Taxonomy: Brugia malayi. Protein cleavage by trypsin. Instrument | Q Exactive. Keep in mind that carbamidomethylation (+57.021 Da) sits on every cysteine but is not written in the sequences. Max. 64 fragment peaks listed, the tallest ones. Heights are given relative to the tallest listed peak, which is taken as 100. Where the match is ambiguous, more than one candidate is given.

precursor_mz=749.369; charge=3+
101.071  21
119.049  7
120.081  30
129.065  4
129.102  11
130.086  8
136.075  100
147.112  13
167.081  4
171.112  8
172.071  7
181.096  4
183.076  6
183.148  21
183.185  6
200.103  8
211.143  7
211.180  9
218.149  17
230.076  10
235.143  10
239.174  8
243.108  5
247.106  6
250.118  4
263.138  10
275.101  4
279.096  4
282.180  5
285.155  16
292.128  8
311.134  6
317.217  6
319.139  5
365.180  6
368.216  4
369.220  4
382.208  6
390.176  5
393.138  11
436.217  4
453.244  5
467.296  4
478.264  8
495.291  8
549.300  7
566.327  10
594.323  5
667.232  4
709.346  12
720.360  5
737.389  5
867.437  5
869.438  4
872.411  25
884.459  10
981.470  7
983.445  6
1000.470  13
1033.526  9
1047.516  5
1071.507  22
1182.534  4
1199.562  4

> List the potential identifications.
- LGNPIAGNFYQAQYDNYVAK [0.99]

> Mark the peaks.
* 136.075 = immonium Y
* 120.081 = immonium F
* 872.411 = y7
* 1071.507 = y9
* 183.148 = PI-CO internal
* 101.071 = immonium Q
* 218.149 = y2
* 285.155 = b3
* 1000.470 = y8
* 147.112 = y1
* 709.346 = y6
* 393.138 = YDN internal
* 129.102 = y1-H2O
* 566.327 = b6
* 884.459 = b9
* 230.076 = DN internal
* 263.138 = YV internal
* 235.143 = YV-CO internal
* 292.128 = YQ internal
* 478.264 = b5-NH3
* 495.291 = b5
* 171.112 = b2
* 200.103 = QA internal
* 130.086 = y1-NH3
* 172.071 = GN internal
* 211.143 = PI internal
* 549.300 = b6-NH3
* 981.470 = y17^2
* 317.217 = y3
* 382.208 = b4
* 365.180 = b4-NH3
* 983.445 = y8-NH3
* 282.180 = PIA internal
* 319.139 = GNF internal
* 243.108 = AGN internal
* 594.323 = y5
* 737.389 = b8
* 720.360 = b8-NH3
* 390.176 = AGNF internal
* 867.437 = b9-NH3
* 453.244 = PIAGN internal
* 1047.516 = b10
* 1199.562 = y10
* 1182.534 = y10-NH3
* 279.096 = YD internal
* 467.296 = a5
* 129.065 = AG internal